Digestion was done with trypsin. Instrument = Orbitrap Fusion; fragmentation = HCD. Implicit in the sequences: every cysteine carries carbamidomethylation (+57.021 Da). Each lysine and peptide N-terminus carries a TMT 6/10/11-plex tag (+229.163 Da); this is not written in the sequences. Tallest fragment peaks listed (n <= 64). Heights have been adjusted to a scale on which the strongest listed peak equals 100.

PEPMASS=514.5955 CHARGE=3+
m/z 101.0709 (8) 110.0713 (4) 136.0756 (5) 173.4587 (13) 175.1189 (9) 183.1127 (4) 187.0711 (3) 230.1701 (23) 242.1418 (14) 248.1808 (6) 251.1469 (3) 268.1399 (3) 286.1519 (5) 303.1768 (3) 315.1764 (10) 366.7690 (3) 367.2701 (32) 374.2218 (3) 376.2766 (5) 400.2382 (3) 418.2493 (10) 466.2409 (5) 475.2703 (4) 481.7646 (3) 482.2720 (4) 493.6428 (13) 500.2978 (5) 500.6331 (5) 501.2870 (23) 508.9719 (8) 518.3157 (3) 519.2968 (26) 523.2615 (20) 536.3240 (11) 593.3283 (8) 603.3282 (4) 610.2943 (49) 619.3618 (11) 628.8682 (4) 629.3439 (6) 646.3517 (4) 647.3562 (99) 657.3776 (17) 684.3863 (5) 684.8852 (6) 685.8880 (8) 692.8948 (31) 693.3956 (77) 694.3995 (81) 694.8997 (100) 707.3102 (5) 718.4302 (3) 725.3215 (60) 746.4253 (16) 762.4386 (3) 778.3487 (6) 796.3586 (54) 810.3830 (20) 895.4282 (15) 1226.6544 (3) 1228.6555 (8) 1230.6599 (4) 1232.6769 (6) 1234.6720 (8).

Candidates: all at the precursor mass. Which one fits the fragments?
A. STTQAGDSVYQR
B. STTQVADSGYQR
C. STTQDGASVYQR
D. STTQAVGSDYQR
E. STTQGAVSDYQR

The answer is STTQVADSGYQR, option B.

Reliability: 99%
Fragment annotation: 175.1189 y1 +R, 303.1768 y2 +Q, 466.2409 y3 +Y, 523.2615 y4 +G, 610.2943 y5 +S, 725.3215 y6 +D, 796.3586 y7 +A, 895.4282 y8 +V, 418.2493 b2 +ST, 519.2968 b3 +T, 647.3562 b4 +Q, 746.4253 b5 +V, 286.1519 y2-NH3, 707.3102 y6-H2O, 778.3487 y7-H2O, 400.2382 b2-H2O, 501.2870 b3-H2O, 629.3439 b4-H2O, 619.3618 a4, 718.4302 a5, 187.0711 internal AD, 101.0709 Q immonium, 136.0756 Y immonium, 230.1701 whole tag